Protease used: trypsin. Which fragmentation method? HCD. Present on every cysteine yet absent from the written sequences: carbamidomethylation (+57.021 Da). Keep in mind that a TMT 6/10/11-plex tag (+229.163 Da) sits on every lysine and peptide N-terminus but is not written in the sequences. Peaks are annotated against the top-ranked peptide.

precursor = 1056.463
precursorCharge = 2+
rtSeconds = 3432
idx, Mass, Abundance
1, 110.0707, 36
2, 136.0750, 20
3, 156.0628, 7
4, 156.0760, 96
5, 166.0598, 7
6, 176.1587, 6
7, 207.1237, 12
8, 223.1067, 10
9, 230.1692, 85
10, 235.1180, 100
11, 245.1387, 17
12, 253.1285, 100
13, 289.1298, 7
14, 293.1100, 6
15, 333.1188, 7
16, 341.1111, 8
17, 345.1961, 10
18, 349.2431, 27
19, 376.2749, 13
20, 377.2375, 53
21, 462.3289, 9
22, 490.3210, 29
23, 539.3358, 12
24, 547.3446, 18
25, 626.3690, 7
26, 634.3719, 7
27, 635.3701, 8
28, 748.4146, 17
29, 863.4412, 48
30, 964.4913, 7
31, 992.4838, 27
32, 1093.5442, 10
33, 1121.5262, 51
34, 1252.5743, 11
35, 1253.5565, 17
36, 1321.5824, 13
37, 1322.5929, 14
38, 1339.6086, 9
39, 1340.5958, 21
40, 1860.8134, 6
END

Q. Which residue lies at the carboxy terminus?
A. The residue is histidine (H).

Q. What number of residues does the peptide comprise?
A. It contains 16 residues.

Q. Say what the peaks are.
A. 156.0760: y1+ | 253.1285: y2+ | 377.2375: b1+ | 490.3210: b2+ | 547.3446: b3+ | 634.3719: b4+ | 748.4146: b5+ | 863.4412: b6+ | 992.4838: b7+ | 1121.5262: b8+ | 1252.5743: b9+ | 1339.6086: b10+ | 235.1180: y2-H2O+ | 1321.5824: b10-H2O+ | 349.2431: a1+ | 462.3289: a2+ | 964.4913: a7+ | 293.1100: int YE | 110.0707: imm. H | 136.0750: imm. Y | 230.1692: whole tag | 1322.5929: b10-H2O+ isotope

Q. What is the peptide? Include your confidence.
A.
#1 FLGSNDEEMSYENNPH 99%

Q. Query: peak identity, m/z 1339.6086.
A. The peak at m/z 1339.6086 comes from b10+, that is, the first 10 residues (FLGSNDEEMS), charge 1+.

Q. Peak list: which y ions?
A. y1 and y2.

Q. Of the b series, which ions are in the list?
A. b1, b2, b3, b4, b5, b6, b7, b8, b9 and b10.